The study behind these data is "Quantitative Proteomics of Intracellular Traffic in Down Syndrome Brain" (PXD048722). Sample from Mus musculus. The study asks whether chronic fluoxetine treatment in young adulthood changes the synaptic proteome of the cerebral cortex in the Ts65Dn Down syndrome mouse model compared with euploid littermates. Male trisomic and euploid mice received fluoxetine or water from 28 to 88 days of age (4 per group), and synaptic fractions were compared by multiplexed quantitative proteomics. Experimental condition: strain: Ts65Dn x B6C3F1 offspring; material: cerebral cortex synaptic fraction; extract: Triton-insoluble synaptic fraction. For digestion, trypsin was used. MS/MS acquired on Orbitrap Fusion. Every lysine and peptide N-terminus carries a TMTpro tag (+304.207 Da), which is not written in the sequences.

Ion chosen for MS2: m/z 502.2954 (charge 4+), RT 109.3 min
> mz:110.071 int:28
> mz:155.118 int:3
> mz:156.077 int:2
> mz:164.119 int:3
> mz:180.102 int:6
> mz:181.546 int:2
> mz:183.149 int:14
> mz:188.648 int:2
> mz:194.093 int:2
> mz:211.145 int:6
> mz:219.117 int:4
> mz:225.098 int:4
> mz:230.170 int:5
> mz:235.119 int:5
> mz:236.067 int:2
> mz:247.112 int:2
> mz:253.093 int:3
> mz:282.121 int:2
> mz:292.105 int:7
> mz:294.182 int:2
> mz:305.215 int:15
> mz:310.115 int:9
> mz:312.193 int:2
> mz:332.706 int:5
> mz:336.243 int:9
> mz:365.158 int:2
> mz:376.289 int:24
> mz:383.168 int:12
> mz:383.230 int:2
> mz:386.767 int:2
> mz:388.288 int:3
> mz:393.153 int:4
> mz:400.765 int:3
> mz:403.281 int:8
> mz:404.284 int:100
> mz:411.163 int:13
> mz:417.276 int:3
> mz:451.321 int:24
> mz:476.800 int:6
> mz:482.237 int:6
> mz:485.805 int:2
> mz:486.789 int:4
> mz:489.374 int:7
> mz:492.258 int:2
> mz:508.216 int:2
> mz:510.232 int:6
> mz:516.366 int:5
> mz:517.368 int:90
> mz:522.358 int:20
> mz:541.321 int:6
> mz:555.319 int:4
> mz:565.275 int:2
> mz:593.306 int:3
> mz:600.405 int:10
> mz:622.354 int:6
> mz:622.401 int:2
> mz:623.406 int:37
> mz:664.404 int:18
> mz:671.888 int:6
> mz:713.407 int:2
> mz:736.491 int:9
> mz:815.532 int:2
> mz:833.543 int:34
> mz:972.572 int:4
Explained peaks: 451.321 (y1) | 522.358 (y2) | 623.406 (y3) | 736.491 (y4) | 833.543 (y5) | 417.276 (y5²⁺) | 485.805 (y6²⁺) | 622.354 (y9²⁺) | 671.888 (y10²⁺) | 404.284 (b1) | 517.368 (b2) | 664.404 (b3) | 815.532 (y5-H2O) | 476.800 (y6-H2O²⁺) | 600.405 (b3-CH4SO) | 972.572 (b7-CH4SO) | 376.289 (a1) | 489.374 (a2) | 183.149 (int(PI-CO)) | 211.145 (int(PI)) | 219.117 (int(M(ox)V-CO)) | 225.098 (int(DH-CO)) | 235.119 (int(HP)) | 247.112 (int(M(ox)V)) | 253.093 (int(DH)) | 294.182 (int(PIT-H2O)) | 310.115 (int(GDH)) | 312.193 (int(PIT)) | 383.230 (int(PITA)) | 411.163 (int(TGDH)) | 110.071 (Imm-H) | 305.215 (tag ion)
Candidate sequences: {"VIM(ox)VTGDHPITAK": 0.99}
Modified residues: oxidation on M3
Elemental formula: C77[13C]14H154N18[15N]4O25S
Precursor error: -0.1 ppm
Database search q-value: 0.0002
Observed mass: 2005.152 Da